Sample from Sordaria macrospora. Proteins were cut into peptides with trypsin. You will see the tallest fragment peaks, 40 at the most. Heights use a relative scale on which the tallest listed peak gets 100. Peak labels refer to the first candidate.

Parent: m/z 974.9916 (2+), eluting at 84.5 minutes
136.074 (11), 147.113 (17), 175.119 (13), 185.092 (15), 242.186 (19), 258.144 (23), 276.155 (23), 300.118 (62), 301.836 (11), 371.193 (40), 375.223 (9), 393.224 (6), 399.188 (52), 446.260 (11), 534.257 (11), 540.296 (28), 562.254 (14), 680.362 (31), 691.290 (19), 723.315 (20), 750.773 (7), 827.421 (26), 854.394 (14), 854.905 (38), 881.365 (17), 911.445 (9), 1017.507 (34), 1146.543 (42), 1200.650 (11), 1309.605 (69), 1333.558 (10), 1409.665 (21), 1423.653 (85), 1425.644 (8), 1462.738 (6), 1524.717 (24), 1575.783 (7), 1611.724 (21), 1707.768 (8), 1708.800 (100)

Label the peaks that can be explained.
147.113 y1+, 276.155 y2+, 375.223 y3+, 446.260 y4+, 680.362 y6+, 827.421 y7+, 1017.507 y8+, 1146.543 y9+, 1309.605 y10+, 1707.768 y14+, 854.394 y14++, 242.186 b2+, 258.144 y2-H2O+, 300.118 int PSD, 399.188 int PSDV, 691.290 int PSDVYE, 136.074 Imm-Y

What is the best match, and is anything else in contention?
KLPSDVYEW[+3.9949]FSFAVEK
ID confidence: 90%
Other possibilities: -